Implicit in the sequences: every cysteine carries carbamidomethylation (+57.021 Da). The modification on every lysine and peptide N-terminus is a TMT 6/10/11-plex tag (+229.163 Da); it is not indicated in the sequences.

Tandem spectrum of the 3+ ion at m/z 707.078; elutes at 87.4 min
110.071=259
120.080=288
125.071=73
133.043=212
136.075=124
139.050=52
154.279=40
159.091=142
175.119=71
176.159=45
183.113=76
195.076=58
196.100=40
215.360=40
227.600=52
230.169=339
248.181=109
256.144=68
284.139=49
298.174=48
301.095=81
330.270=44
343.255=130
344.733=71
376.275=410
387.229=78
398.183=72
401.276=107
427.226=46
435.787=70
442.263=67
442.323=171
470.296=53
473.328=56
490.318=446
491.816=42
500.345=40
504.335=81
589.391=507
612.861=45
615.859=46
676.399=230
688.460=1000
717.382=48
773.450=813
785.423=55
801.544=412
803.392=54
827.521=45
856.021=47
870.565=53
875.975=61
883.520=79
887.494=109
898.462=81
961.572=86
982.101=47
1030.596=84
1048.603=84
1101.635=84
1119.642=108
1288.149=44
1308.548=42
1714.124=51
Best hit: IVFVLCSALNPWNK
Match probability: 99%
Alternative assignments: none found
Theoretical neutral mass: 2118.2065 Da | Explained intensity: 69% | Backbone bonds with an ion: 13 of 13 | From protein: 4-hydroxyphenylpyruvate dioxygenase (Hpd, P49429) | Residues: 67-80 | Neutral mass: 2118.212 Da | Order not shown by the fragments: none
Peaks accounted for:
110.071=259 (unknown)
120.080=288 (imm. F)
125.071=73 (unknown)
133.043=212 (imm. C(cam))
136.075=124 (unknown)
139.050=52 (unknown)
154.279=40 (unknown)
159.091=142 (imm. W)
175.119=71 (unknown)
176.159=45 (unknown)
183.113=76 (unknown)
195.076=58 (unknown)
196.100=40 (unknown)
215.360=40 (unknown)
227.600=52 (unknown)
230.169=339 (cleaved tag)
248.181=109 (unknown)
256.144=68 (internal PW-CO)
284.139=49 (internal PW)
298.174=48 (unknown)
301.095=81 (unknown)
330.270=44 (unknown)
343.255=130 (b1)
344.733=71 (unknown)
376.275=410 (y1)
387.229=78 (y4^2)
398.183=72 (internal NPW)
401.276=107 (unknown)
427.226=46 (unknown)
435.787=70 (unknown)
442.263=67 (unknown)
442.323=171 (b2)
470.296=53 (unknown)
473.328=56 (unknown)
490.318=446 (y2)
491.816=42 (unknown)
500.345=40 (unknown)
504.335=81 (unknown)
589.391=507 (b3)
612.861=45 (unknown)
615.859=46 (unknown)
676.399=230 (y3)
688.460=1000 (b4)
717.382=48 (unknown)
773.450=813 (y4)
785.423=55 (unknown)
801.544=412 (b5)
803.392=54 (unknown)
827.521=45 (unknown)
856.021=47 (unknown)
870.565=53 (unknown)
875.975=61 (unknown)
883.520=79 (unknown)
887.494=109 (y5)
898.462=81 (unknown)
961.572=86 (b6)
982.101=47 (unknown)
1030.596=84 (b7-H2O)
1048.603=84 (b7)
1101.635=84 (b8-H2O)
1119.642=108 (b8)
1288.149=44 (unknown)
1308.548=42 (unknown)
1714.124=51 (unknown)

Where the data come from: The sample was sourced from Mus musculus. The sample: strain: C57BL/6N; sex: male and female mixed in TMT set. enzyme=trypsin. Fragmentation was carried out by HCD, with Orbitrap Exploris 240 as the instrument.